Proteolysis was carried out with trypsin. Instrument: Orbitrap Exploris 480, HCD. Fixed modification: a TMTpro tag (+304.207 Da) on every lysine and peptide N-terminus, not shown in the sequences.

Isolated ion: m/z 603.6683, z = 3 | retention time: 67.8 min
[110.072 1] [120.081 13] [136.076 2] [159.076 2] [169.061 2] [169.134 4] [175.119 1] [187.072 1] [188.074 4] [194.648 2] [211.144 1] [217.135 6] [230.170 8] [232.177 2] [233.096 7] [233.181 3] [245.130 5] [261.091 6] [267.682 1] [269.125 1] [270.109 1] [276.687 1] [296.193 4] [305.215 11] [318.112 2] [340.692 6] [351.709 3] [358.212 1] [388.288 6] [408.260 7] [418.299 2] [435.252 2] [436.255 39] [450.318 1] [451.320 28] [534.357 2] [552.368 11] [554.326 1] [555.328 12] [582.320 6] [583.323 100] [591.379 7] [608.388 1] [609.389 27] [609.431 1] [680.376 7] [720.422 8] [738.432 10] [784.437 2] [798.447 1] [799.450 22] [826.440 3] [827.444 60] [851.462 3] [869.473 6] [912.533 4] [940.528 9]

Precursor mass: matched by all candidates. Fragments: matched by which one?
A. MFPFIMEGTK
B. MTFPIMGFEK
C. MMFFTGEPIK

A fits best.

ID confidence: 0.99
Fragment assignments: y1 451.320 | y2 552.368 | y2 2+ 276.687 | y3 609.389 | y4 738.432 | y5 869.473 | b1 436.255 | b2 583.323 | b3 680.376 | b4 827.444 | b5 940.528 | y2-H2O 534.357 | y2-H2O 2+ 267.682 | y3-H2O 591.379 | y3-H2O 2+ 296.193 | y4-H2O 720.422 | y5-H2O 851.462 | a1 408.260 | a2 555.328 | a4 799.450 | a5 912.533 | int. GT 159.076 | int. EG-H2O 169.061 | int. EG 187.072 | int. FP-CO 217.135 | int. ME-CO 233.096 | int. FP 245.130 | int. ME 261.091 | int. MEG 318.112 | int. PFI 358.212 | imm F 120.081 | intact tag 305.215